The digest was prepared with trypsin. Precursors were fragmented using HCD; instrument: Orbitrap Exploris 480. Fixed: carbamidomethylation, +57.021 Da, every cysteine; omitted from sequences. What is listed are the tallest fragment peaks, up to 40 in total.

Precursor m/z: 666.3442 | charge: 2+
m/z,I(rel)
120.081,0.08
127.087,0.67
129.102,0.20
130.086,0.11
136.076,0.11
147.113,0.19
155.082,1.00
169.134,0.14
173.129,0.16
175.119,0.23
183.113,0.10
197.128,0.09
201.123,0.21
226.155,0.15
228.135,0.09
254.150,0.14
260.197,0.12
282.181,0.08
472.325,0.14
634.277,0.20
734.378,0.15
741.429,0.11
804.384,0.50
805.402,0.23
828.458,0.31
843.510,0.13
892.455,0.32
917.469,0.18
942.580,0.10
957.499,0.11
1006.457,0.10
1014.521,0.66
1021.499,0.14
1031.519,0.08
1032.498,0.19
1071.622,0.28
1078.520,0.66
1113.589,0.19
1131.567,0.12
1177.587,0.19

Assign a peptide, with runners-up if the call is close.
VTVN[+0.9840]IGLGESGER
Probability correct: 0.99

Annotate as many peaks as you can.
  173.129 a2
  175.119 y1
  183.113 b2-H2O
  201.123 b2
  228.135 int GLG
  282.181 b3-H2O
  634.277 y6
  804.384 y8
  917.469 y9
  1032.498 y10
  1131.567 y11

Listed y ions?
y1, y6, y8, y9, y10 and y11.

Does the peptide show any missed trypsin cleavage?
There are none.

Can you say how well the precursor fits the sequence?
theoretical_mz=666.3437; error=+0.7 ppm.

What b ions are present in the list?
b2.